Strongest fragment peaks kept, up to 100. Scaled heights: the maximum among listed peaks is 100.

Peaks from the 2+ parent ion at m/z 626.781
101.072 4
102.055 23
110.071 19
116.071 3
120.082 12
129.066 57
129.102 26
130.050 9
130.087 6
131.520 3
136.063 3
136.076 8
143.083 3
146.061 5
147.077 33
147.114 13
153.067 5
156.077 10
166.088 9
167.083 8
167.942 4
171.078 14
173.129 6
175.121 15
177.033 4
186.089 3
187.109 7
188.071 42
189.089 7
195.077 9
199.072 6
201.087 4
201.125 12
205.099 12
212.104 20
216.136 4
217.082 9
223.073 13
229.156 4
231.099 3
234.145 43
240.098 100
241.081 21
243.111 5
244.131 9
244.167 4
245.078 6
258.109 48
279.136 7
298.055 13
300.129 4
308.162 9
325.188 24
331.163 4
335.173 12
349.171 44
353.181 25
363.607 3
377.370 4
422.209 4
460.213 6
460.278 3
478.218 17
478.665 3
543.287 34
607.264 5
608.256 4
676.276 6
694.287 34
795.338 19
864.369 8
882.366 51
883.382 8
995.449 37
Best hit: EQLSTSEEN(deam)SK - 99%
Modified residues: deamidation on N9
Molecular formula: C49H81N13O25
Theoretical neutral mass: 1251.5467 Da
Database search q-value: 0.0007
Protein: Alpha-S2-casein (CSN1S2, P02663)
Residues: 141-151
Observed mass: 1251.547 Da
Residues whose order the peaks leave open: E1-Q2
Peak labels: b2-H2O (240.098), y8 (882.366), b2 (258.109), y3 (349.171), y2 (234.145), y9 (995.449), y6 (694.287), y1-H2O (129.102), b3-H2O (353.181), a1 (102.055), b2-NH3 (241.081), y7 (795.338), y4 (478.218), y1 (147.114), LS internal (201.125), SE internal (217.082), y8-H2O (864.369), EN(deam) internal (245.078), y1-NH3 (130.087), SE-H2O internal (199.072), LS-CO internal (173.129), y6-H2O (676.276), y5 (607.264), y2-H2O (216.136), imm Q (101.072), y3-H2O (331.163)

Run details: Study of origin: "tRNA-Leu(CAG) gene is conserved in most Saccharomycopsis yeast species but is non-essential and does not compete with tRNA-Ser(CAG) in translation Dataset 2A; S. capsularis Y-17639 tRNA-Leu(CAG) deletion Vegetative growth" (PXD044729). Sample organism: Saccharomycopsis capsularis. Conditions of this sample: strain: NRRL Y-17639; genotype: tRNA-Leu(CAG) deletion; material: cells; medium: YPD agar; time: 3 days vegetative growth. Proteolysis was carried out with trypsin. Tandem mass spectra were obtained on Q Exactive. Fragment m/z values are singly charged equivalents where a charge could be assigned, and as recorded otherwise.